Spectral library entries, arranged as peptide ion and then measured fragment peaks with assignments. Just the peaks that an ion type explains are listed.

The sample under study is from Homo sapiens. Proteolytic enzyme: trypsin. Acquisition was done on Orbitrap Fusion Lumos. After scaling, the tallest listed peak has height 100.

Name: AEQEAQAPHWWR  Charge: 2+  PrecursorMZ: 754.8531
{781.390, 100%} = y5
{980.487, 58%} = y7
{852.424, 54%} = y6
{1051.526, 47%} = y8
{1180.567, 40%} = y9
{175.118, 36%} = y1
{361.199, 34%} = y2
{329.143, 23%} = b3
{201.086, 22%} = b2
{684.332, 19%} = y4
{547.276, 17%} = y3
Confidence: 99%

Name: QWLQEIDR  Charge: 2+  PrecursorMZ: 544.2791
{535.275, 100%} = precursor-H2O 2+
{773.415, 94%} = y6
{660.331, 70%} = y5
{532.273, 47%} = y4
{175.118, 46%} = y1
{643.306, 26%} = y5-NH3
{287.150, 25%} = a2
{297.135, 25%} = b2-H2O
{403.230, 22%} = y3
{159.091, 17%} = W immonium
{242.149, 12%} = int. LQ
{959.490, 11%} = y7
{298.119, 11%} = b2-NH3
{290.147, 10%} = y2
{411.204, 9%} = b3-NH3
{315.148, 8%} = b2
{667.317, 7%} = b5-H2O
{514.261, 6%} = y4-H2O
{428.230, 6%} = b3
{410.217, 6%} = b3-H2O
{642.322, 6%} = y5-H2O
{895.425, 6%} = b7-H2O
{258.108, 5%} = int. QE
{378.697, 5%} = y6-NH3 2+
{371.194, 4%} = int. LQE
{321.662, 4%} = y5-H2O 2+
{273.118, 4%} = y2-NH3
Confidence: 99%